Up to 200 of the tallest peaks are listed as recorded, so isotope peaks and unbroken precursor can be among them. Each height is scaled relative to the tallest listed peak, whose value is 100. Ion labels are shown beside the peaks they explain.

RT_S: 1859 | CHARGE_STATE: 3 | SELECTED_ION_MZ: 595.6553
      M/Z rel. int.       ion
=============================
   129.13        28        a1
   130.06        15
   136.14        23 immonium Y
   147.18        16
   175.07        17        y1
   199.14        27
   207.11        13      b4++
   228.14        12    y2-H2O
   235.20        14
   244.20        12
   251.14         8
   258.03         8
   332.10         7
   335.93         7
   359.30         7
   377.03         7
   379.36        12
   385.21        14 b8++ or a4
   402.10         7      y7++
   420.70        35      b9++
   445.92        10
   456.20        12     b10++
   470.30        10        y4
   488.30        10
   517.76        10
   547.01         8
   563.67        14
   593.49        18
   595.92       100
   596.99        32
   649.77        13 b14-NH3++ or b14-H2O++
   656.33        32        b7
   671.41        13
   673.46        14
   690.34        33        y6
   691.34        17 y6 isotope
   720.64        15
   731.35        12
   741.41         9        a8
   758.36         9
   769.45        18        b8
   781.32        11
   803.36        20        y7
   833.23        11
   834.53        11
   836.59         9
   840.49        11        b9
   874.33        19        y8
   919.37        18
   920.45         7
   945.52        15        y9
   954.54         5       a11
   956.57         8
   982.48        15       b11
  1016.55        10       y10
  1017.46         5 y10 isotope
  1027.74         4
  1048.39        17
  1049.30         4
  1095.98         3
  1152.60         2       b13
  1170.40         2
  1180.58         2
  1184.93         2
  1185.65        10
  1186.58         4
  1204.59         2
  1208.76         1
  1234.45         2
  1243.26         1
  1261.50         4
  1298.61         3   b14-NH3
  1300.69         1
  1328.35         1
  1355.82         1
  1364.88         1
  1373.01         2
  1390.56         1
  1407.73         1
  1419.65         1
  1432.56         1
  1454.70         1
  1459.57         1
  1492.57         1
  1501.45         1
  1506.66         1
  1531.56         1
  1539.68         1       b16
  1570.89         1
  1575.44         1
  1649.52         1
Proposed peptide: RGAQATAIAAALGYSHAR
Estimated probability: 99%
Modifications: none
Chemical formula: C76H125N27O23
Error: -0.1 ppm
Intensity explained: 42%
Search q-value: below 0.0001
Precursor neutral mass: 1783.944 Da
Order taken from the database: R1-Q4, A5-A7, S15-H16

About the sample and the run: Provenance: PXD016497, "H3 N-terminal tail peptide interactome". Sampled organism(s): Xenopus laevis. The sample: material: egg extract; extract: biotinylated H3.3 N-terminal tail peptide pull-down, streptavidin beads. Cleaved with trypsin. The measurements used Orbitrap Fusion as the mass spectrometer and HCD for fragmentation. The fragment scans are low resolution (about ±0.5 m/z).